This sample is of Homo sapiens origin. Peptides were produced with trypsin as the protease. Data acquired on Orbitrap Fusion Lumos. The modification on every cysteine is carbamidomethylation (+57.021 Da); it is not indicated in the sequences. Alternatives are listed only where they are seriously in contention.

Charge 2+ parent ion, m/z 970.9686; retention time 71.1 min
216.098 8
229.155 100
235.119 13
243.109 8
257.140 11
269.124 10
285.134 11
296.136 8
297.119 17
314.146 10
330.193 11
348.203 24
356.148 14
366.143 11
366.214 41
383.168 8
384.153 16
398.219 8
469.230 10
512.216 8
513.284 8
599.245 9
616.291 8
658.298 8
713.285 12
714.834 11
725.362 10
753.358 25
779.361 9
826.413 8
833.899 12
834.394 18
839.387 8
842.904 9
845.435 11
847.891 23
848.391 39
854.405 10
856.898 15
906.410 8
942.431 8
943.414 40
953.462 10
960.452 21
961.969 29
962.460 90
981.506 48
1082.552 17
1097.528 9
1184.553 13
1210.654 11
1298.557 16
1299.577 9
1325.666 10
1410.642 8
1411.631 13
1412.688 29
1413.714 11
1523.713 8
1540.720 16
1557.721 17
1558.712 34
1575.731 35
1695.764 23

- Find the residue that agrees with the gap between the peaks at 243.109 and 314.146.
  The observed gap, 71.037, agrees with the residue mass of alanine (A), 71.037.

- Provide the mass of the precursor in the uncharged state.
  Result 1939.923 Da; calc: (m/z − 1.00728) × 2.

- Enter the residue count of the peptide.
  A total of 18 residues.

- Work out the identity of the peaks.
  229.155  y2+ +PL
366.214  y3+ +H
513.284  y4+ +F
981.506  y8+
1082.552  y9+ +T
1210.654  y10+ +K
1325.666  y11+ +D
243.109  b3+ +QGG
314.146  b4+ +A
658.298  b13++
714.834  b14++ +L
1575.731  b15+ +F
856.898  b16++ +H
348.203  y3-H2O+
296.136  b4-H2O+
297.119  b4-NH3+
383.168  b5-H2O+
384.153  b5-NH3+
599.245  b7-NH3+
713.285  b8-H2O+
942.431  b10-H2O+
943.414  b10-NH3+
1298.557  b13-NH3+
1410.642  b14-H2O+
1411.631  b14-NH3+
1557.721  b15-H2O+
1558.712  b15-NH3+
779.361  b15-H2O++
1695.764  b16-NH3+
847.891  b16-H2O++
848.391  b16-NH3++
961.969  precursor-H2O++
962.460  precursor-NH3++
216.098  internal SQ
235.119  internal HP
257.140  internal FH-CO
285.134  internal FH
356.148  internal PEE
398.219  internal LFH
469.230  internal PEEL
753.358  internal PEELFH

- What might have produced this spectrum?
  1. QGGASQSDKTPEELFHPL - 99%

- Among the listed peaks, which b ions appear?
  b3, b4, b13, b14, b15 and b16.

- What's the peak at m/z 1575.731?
  The m/z 1575.731 peak is b15+, meaning the first 15 residues (QGGASQSDKTPEELF), charge 1+.